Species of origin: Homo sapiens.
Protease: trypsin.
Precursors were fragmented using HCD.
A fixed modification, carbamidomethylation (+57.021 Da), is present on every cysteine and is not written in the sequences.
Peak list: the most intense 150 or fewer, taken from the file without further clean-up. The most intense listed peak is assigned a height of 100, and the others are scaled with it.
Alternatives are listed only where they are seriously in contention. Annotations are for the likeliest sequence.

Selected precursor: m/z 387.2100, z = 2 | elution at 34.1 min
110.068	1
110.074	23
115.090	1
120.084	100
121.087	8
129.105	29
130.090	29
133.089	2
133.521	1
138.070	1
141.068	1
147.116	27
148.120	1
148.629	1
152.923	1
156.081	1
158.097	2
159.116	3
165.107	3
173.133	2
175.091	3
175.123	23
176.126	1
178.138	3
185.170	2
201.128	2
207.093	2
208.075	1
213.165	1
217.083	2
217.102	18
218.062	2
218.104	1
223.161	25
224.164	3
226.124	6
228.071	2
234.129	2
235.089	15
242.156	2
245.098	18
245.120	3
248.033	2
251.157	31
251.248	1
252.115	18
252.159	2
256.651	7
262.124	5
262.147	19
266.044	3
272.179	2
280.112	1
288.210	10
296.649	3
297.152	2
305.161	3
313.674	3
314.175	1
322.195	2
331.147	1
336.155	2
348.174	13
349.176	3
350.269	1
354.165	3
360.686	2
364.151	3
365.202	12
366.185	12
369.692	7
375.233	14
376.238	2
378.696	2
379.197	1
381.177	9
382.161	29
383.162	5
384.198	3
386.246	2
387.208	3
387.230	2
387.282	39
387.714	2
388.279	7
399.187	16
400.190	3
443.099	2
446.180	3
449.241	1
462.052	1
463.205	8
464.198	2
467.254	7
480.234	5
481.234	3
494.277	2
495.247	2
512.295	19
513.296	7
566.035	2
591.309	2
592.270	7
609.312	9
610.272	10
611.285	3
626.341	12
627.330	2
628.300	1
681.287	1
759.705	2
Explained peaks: imm. F at 120.08 | imm. H at 110.07 | y4 at 512.30 | y2 at 262.15 | y5 at 626.34 | y5-NH3 at 609.31 | imm. F M+1 at 121.09 | y4(2+) at 256.65 | y4 M+1 at 513.30 | b2 at 262.12 | precursor(2+) at 387.21 | y5-NH3(2+) at 305.16 | y2-NH3 at 245.12 | y5(2+) at 313.67 | precursor-NH3(2+) at 378.70 | y4-H2O at 494.28 | precursor(2+) M+1 at 387.71 | precursor-NH3(2+) M+1 at 379.20 | y5(2+) M+1 at 314.18
Peptide call: FNIHSR
Probability: 70%
Other candidates: none in contention
Neutral mass: 772.405 Da